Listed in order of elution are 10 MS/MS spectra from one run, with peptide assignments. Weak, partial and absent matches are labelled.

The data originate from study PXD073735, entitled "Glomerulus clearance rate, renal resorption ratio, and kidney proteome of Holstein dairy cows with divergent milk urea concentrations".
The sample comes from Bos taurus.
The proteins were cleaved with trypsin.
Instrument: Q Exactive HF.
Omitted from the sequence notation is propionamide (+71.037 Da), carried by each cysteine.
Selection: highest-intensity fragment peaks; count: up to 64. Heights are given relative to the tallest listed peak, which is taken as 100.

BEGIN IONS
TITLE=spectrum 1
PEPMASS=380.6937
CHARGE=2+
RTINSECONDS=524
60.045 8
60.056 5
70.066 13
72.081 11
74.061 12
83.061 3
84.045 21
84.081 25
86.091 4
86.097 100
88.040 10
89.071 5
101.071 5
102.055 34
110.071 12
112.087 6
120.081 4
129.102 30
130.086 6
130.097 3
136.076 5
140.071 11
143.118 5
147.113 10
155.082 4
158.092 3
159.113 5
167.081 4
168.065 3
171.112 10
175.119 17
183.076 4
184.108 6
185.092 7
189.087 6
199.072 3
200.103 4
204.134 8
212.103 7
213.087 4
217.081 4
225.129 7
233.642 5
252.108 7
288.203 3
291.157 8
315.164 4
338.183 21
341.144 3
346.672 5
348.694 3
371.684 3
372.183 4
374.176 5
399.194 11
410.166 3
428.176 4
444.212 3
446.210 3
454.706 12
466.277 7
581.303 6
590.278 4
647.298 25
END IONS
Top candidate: LGEQEGK
Confidence: high
Modifications: none
Theoretical neutral mass: 759.3763 Da
Cleavages seen: 4 of 6
Source protein: Importin subunit alpha-7 (KPNA6, Q0V7M0)
Matched peaks: Imm-L/I (86.097); Imm-E (102.055); y1-H2O (129.102); y6 (647.298); Imm-K-NH3 (84.081); Imm-E-H2O (84.045); b2 (171.112); y1 (147.113); y2 (204.134); y1-NH3 (130.086); Imm-Q (101.071); a2 (143.118); precursor-NH3^2 (372.183); y5 (590.278); y3-H2O (315.164); y4-NH3 (444.212)

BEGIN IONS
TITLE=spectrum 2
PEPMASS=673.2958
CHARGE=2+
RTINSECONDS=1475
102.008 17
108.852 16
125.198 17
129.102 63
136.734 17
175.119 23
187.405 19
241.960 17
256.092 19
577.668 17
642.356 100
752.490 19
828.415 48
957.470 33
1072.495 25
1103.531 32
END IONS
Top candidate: DSADEGEPIQER
Confidence: high
Modifications: none
Theoretical neutral mass: 1344.5794 Da
Cleavages seen: 5 of 11
Source protein: Palladin, cytoskeletal associated protein (PALLD, A0A3Q1MYK9)
Matched peaks: y5 (642.356); y7 (828.415); y8 (957.470); y9 (1072.495); y1 (175.119); b3-H2O (256.092)

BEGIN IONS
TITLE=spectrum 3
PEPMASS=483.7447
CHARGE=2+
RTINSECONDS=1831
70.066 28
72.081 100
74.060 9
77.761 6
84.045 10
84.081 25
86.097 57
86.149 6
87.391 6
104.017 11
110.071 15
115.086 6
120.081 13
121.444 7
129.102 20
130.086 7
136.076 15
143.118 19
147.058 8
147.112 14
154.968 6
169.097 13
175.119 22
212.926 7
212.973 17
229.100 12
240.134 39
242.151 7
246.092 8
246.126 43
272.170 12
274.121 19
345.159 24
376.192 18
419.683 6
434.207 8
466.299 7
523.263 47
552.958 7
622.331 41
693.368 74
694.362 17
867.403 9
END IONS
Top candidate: VCAVFGGSR
Confidence: very high
Modifications: only the fixed ones
Theoretical neutral mass: 965.4753 Da
Cleavages seen: 6 of 8
Source protein: 3-oxoacyl-[acyl-carrier-protein] reductase (CBR4, A4IFA7)
Matched peaks: Imm-V (72.081); y7 (693.368); y5 (523.263); a2 (246.126); y6 (622.331); b3 (345.159); y1 (175.119); b2 (274.121); y4 (376.192); Imm-F (120.081); y8 (867.403); y8^2 (434.207); internal-CA (246.092)

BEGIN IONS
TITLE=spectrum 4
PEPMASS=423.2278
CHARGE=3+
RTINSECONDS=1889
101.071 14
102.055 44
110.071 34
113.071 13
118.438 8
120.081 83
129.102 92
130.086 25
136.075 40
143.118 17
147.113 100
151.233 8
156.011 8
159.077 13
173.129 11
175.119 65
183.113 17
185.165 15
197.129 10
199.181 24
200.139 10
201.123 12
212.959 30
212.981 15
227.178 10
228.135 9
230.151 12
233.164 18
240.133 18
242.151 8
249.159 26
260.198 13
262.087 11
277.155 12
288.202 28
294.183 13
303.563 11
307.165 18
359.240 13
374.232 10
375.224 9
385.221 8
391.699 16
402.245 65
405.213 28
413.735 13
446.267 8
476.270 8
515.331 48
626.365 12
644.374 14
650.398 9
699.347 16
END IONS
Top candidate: TKYETELNLR isolated at M+1
Confidence: high
Modifications: none
Theoretical neutral mass: 1265.6616 Da
Cleavages seen: 6 of 9
Matched peaks: y1 (175.119); y3 (402.245); y4 (515.331); Imm-E (102.055); Imm-Y (136.075); y2 (288.202); y5 (644.374); b2 (230.151); y5-H2O (626.365); y3-NH3 (385.221)

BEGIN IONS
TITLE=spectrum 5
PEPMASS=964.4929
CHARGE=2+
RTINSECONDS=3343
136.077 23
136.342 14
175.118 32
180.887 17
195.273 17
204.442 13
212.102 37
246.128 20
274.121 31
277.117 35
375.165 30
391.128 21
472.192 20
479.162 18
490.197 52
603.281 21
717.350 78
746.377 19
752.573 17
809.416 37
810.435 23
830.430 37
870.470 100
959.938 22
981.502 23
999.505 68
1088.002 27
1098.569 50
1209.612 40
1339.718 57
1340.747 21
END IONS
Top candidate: VCSEVLQVEPDNVNALK
Confidence: high
Modifications: only the fixed ones
Theoretical neutral mass: 1926.9721 Da
Cleavages seen: 6 of 16
Source protein: DnaJ homolog subfamily C member 3 (DNAJC3, Q27968)
Matched peaks: y8 (870.470); y9 (999.505); y12 (1339.718); b4 (490.197); y10 (1098.569); y11-NH3 (1209.612); b2 (274.121); y9-H2O (981.502); internal-CSE (391.128); a2 (246.128); b4-H2O (472.192)

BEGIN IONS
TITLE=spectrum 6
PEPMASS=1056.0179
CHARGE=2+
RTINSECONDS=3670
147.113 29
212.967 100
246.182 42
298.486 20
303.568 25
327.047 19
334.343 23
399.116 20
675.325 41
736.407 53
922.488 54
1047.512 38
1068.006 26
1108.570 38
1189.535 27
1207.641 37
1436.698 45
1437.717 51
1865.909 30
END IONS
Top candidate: RSPNPALWWVNDQGDEVK
Confidence: high
Modifications: none
Theoretical neutral mass: 2110.0232 Da
Cleavages seen: 7 of 17
Source protein: Acyl-coenzyme A synthetase ACSM1, mitochondrial (ACSM1, Q9BEA2)
Matched peaks: b8 (922.488); b7 (736.407); b12 (1436.698); y2 (246.182); y6 (675.325); precursor-NH3^2 (1047.512); b9 (1108.570); b10 (1207.641); y1 (147.113); y10 (1189.535)

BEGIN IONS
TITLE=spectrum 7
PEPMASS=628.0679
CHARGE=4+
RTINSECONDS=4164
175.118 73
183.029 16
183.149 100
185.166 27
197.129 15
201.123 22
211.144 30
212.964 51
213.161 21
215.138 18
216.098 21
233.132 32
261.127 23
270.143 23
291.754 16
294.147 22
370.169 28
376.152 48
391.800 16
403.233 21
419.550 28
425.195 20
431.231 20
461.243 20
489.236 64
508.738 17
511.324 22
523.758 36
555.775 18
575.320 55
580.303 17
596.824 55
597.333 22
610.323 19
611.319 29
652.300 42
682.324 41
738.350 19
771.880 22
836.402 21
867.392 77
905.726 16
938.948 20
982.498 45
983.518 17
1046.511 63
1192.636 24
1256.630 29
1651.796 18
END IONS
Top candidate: M[+15.9949]LDLYSQISSVPIGYNHPALM[+15.9949]K
Confidence: high
Modifications: oxidation on M1 and oxidation on M21
Theoretical neutral mass: 2508.2393 Da
Cleavages seen: 10 of 21
Source protein: 4-aminobutyrate aminotransferase, mitochondrial (ABAT, F1MFB7)
Matched peaks: b7 (867.392); b4 (489.236); y9 (1046.511); y5 (575.320); b3 (376.152); b5 (652.300); y9^2 (523.758); a2 (233.132); y11 (1256.630); y11^3 (419.550); b2 (261.127); y5-CH4SO (511.324); y2 (294.147); y4-NH3 (461.243); internal-PIGY (431.231); y10^2 (580.303); b2-CH4SO (197.129)

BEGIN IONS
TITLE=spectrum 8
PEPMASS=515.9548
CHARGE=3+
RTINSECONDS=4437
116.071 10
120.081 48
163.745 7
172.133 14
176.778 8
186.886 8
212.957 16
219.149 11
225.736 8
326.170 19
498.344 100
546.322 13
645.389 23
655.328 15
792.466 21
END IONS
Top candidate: ITDPEVVFVANLTK
Confidence: high
Modifications: none
Theoretical neutral mass: 1544.8450 Da
Cleavages seen: 4 of 13
Source protein: Vacuolar protein sorting 13 homolog C (VPS13C, E1BPX1)
Matched peaks: Imm-F (120.081); y6 (645.389); y7 (792.466); internal-PEV (326.170); b6 (655.328); y5 (546.322); y2-NH3^2 (116.071)

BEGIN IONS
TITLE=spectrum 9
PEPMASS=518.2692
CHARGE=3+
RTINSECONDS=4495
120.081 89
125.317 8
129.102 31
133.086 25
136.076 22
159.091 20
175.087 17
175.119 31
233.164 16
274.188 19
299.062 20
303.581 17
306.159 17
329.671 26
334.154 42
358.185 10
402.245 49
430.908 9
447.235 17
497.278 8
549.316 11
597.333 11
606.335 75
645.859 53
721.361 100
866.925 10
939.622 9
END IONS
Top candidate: FWLQTGVDGFQVR
Confidence: very high
Modifications: none
Theoretical neutral mass: 1551.7834 Da
Cleavages seen: 8 of 12
Source protein: SLC3A2 protein (SLC3A2, Q08DL0)
Matched peaks: y6 (721.361); Imm-F (120.081); y5 (606.335); y3 (402.245); b2 (334.154); y1 (175.119); Imm-W (159.091); y2 (274.188); a2 (306.159); b3 (447.235); y4 (549.316)

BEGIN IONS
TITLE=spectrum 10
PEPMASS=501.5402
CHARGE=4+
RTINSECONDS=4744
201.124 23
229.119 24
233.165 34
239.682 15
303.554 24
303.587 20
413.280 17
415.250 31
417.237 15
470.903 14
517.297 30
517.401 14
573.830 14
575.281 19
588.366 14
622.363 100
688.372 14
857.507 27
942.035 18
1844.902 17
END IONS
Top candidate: VELVPPTPAEIPTAIQSLK
Confidence: low
Matched peaks: y8 (857.507); b2 (229.119); a2 (201.124); y5 (588.366)